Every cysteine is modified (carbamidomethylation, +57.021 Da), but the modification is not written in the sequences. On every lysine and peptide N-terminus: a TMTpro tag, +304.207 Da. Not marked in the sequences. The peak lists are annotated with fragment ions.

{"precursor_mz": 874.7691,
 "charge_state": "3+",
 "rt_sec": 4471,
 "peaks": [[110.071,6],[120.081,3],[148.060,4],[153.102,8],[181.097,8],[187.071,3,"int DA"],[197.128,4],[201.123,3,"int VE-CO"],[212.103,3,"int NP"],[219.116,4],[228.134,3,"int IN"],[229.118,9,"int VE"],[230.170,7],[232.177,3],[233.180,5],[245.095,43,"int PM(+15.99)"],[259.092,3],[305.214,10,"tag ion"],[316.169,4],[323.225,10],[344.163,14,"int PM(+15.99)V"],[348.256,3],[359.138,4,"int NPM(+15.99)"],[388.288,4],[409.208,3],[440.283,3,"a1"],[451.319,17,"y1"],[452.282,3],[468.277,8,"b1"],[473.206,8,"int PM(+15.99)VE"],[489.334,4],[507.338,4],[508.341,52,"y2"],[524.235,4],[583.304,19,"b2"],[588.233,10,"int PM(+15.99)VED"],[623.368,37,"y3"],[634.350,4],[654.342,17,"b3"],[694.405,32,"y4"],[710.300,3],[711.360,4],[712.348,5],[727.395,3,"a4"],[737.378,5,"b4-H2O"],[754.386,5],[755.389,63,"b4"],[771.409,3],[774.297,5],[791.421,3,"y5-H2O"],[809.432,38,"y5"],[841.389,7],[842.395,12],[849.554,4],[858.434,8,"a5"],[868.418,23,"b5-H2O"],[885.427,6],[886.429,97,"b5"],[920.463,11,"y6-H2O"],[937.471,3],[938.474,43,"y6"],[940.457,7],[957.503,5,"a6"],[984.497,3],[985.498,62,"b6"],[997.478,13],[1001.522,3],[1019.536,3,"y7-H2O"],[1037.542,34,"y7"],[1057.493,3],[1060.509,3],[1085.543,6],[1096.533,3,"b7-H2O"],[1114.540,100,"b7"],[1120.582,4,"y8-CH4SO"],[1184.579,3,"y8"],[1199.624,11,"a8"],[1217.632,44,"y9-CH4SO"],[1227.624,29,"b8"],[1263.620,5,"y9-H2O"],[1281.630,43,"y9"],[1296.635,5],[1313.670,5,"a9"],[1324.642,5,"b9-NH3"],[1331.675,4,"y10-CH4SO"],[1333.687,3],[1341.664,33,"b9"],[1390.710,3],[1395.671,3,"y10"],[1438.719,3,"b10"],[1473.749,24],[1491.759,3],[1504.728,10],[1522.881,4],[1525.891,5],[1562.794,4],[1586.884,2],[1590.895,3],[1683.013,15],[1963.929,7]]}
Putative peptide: YDATMVEINPM(+15.99)VEDADGK (0.99)
PTMs: oxidation on M11
Elemental formula: C100[13C]14H182N22[15N]4O39S2
Theoretical neutral mass: 2621.2850 Da
Precursor error: +0.2 ppm
Observed mass: 2621.285 Da
Order not shown by the fragments: none

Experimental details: The biological material was derived from Rattus norvegicus. Experimental condition: material: hippocampus; time: aged (70 weeks old at start); tmt mix: ethanol gavage and water gavage rats; fraction: 16. Protease for the digest: trypsin. The instrument used was Q Exactive HF.